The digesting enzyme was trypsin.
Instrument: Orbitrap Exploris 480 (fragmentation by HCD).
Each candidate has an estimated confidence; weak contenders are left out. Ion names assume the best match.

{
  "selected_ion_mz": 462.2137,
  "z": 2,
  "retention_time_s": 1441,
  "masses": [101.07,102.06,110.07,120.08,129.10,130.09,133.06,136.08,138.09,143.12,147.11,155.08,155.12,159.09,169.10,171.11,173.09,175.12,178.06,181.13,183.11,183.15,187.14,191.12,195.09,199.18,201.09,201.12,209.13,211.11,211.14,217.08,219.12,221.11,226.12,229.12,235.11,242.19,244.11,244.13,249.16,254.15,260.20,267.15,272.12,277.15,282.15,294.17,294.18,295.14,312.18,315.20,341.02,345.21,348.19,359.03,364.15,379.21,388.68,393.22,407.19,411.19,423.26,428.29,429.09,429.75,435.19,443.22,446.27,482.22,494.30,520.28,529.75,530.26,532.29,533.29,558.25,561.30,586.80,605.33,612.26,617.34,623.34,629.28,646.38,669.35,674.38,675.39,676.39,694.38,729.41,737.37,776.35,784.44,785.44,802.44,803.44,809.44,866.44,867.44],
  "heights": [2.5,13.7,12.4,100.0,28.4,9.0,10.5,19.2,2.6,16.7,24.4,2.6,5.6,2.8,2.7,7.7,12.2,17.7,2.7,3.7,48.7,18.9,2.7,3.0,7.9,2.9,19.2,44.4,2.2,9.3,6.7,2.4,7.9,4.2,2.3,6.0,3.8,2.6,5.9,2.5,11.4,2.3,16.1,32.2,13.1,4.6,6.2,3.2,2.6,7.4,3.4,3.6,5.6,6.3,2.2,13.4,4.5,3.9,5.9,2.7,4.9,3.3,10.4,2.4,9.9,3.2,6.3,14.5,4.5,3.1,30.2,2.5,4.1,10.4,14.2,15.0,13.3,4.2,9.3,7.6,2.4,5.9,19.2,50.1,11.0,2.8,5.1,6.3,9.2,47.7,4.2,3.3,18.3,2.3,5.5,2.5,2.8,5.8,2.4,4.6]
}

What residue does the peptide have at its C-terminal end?
Residue: arginine (R).

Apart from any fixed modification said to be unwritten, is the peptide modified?
No, none to report.

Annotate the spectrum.
ion	m/z
Imm-H	110.07
Imm-F	120.08
y1	175.12
a2	267.15
y2-H2O	294.17
b2	295.14
y2	312.18
y6²⁺	388.68
y3	443.22
y4	558.25
y5	629.28
y6	776.35

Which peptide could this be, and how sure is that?
FFADMHR [99%]

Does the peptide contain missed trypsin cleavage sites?
No missed cleavages.